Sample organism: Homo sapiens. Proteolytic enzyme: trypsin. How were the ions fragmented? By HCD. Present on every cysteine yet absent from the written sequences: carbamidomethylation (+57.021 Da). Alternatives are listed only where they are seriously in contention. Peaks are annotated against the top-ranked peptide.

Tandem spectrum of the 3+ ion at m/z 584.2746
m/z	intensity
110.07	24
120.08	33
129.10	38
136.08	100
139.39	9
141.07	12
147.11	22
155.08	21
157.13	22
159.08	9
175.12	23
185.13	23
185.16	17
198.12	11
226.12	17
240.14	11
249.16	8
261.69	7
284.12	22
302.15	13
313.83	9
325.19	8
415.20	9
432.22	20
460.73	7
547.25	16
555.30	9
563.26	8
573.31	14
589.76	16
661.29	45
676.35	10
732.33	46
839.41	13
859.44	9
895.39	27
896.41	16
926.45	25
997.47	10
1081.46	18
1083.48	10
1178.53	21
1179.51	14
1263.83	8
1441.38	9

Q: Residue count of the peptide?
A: The peptide has 16 residues.

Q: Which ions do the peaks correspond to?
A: imm(F) = 120.08 | imm(Y) = 136.08 | internal AS-H2O = 141.07 | internal PG = 155.08 | a2 = 157.13 | internal AS = 159.08 | y1 = 175.12 | b2 = 185.13 | internal PGE = 284.12 | y3-NH3 = 415.20 | y3 = 432.22 | y4 = 547.25 | b6-H2O = 555.30 | b6 = 573.31 | y10 2+ = 589.76 | y5 = 661.29 | y6 = 732.33 | y7 = 895.39 | y9 = 1081.46

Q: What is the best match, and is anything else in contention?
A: LASPGFPGEYANDQER
P(correct): 99%

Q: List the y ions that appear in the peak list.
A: y1, y3, y4, y5, y6, y7, y9 and y10.

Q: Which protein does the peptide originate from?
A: Mannan-binding lectin serine protease 2 (MASP2, O00187), residues 30 to 45.

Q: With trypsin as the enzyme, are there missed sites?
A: Zero.